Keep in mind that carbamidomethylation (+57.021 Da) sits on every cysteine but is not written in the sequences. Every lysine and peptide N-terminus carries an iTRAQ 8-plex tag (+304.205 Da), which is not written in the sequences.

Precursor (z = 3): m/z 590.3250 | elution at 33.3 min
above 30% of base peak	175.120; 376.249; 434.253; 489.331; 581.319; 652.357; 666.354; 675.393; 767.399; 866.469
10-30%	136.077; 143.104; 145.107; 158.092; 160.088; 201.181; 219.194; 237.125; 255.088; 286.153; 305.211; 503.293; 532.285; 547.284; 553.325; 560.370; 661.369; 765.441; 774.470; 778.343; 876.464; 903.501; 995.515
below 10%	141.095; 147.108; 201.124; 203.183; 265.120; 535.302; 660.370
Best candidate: ALADVEVTYTVQR (99%)
PTMs: only the fixed ones; Bonds covered: 10 of 12; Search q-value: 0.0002; Source protein: Thimet oligopeptidase (Thop1, Q8C1A5); Location: 67-79; Precursor neutral mass: 1767.953 Da
Annotated peaks: 675.393 b4, 767.399 y6, 376.249 b1, 666.354 y5, 489.331 b2, 175.120 y1, 866.469 y7, 903.501 b6, 774.470 b5, 503.293 y4, 136.077 imm. Y, 286.153 y2-NH3, 560.370 b3, 305.211 whole tag, 158.092 y1-NH3, 995.515 y8, 201.124 int VT, 265.120 int TY

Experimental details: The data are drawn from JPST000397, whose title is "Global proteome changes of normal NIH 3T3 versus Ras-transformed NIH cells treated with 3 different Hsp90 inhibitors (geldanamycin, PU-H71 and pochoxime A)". The sample material stems from Mus musculus. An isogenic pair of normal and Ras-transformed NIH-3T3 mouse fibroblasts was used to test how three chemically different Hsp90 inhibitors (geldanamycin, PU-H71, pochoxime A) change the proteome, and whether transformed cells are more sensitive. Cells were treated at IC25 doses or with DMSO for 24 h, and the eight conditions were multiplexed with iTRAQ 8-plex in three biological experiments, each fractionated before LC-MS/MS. Sample conditions: material: cultured fibroblast cells; time: 24 h treatment; medium: DMEM with 10% fetal bovine serum; mixed in run: normal NIH-3T3 and Ras-transformed NIH-3T3 cells treated with vehicle (DMSO), geldanamycin, PU-H71 or pochoxime A. The enzyme used for digestion was trypsin. Instrument: TripleTOF 5600.